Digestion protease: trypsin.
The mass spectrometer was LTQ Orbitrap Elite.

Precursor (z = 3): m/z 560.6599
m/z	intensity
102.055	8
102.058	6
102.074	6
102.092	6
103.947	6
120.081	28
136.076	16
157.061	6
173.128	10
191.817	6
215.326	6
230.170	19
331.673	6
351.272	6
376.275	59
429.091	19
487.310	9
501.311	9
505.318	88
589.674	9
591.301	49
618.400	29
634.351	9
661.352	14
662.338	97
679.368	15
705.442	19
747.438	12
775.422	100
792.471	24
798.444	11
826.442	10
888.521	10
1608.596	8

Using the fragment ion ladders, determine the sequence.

The precursor ion at m/z 560.6599 carries charge 3+, so its neutral mass is 1678.958 Da.

The y series is read from the C-terminus and starts from water plus a proton (19.018):
y1 376.275: +357.257 = K(+229.16)
y2 505.318: +129.043 = E
y3 618.400: +113.082 = L/I
y5 792.471: +174.071 = perhaps S + S
The last y ion falls 887.49 short of MH+, which corresponds to a gap, left open

From a start of one proton (1.007), the b ions read from the N-terminal end:
b? 591.301: +590.294 = a gap, left open
b? 662.338: +71.037 = A
b? 775.422: +113.084 = L/I

Between the cleavages of b 775.422 and y 792.471, by the precursor mass: 113.08 = L/I

Partial sequence: [gap 590.294]ALL[gap 174.071]LEK[TMT6plex]. I and L are not distinguished.

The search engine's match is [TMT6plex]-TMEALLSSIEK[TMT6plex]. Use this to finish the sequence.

590.294: [TMT6plex]-TME, 590.294 by calculation
174.071: SS, 174.064 by calculation
The whole peptide comes to 1678.958 Da, against 1678.958 measured.

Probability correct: 99%
Assignments:
  376.28 y1 +K[TMT6plex]
  505.32 y2 +E
  618.40 y3 +I
  792.47 y5 +SS
  591.30 b3 +[TMT6plex]-TME
  662.34 b4 +A
  775.42 b5 +L
  487.31 y2-H2O
  501.31 y7-NH3++
  102.06 immonium E
  230.17 intact tag